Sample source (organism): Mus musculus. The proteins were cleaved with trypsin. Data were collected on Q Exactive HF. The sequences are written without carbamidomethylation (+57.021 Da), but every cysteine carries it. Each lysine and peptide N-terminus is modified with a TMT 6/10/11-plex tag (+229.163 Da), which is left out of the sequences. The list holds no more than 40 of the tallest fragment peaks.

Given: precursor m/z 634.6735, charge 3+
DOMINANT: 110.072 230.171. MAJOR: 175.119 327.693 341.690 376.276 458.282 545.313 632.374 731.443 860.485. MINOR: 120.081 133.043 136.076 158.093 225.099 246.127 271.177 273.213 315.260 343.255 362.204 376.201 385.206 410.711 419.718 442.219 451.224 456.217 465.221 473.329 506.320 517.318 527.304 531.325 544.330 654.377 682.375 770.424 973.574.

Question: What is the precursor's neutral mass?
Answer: 1900.999 Da, found by subtracting 1.00728 from the m/z and multiplying the difference by 3.

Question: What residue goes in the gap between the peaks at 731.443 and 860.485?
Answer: Here the gap is 129.042, a match for glutamate (E) with its residue mass of 129.043.

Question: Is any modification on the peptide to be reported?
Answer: None to report.

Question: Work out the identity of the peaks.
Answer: y1 at 175.119; y5 at 531.325; y6 at 632.374; y7 at 731.443; y8 at 860.485; y9 at 973.574; b1 at 343.255; b2 at 458.282; b3 at 545.313; b4 at 682.375; b4++ at 341.690; b5++ at 385.206; b6++ at 465.221; y1-NH3 at 158.093; y2-NH3 at 271.177; b3-H2O at 527.304; b5-H2O++ at 376.201; b6-H2O++ at 456.217; a1 at 315.260; a3 at 517.318; a4 at 654.377; internal-SH at 225.099; imm(H) at 110.072; imm(C(cam)) at 133.043; intact tag at 230.171

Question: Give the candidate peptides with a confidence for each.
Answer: LDSHSCLEVTAATLR
ID confidence: 99%
Other possibilities: n/a

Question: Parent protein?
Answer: Aminopeptidase B (Rnpep, Q8VCT3), residues 80 to 94.

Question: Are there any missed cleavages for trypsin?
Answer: It has none.

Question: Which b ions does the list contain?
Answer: b1, b2, b3, b4, b5 and b6.

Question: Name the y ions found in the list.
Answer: y1, y5, y6, y7, y8 and y9.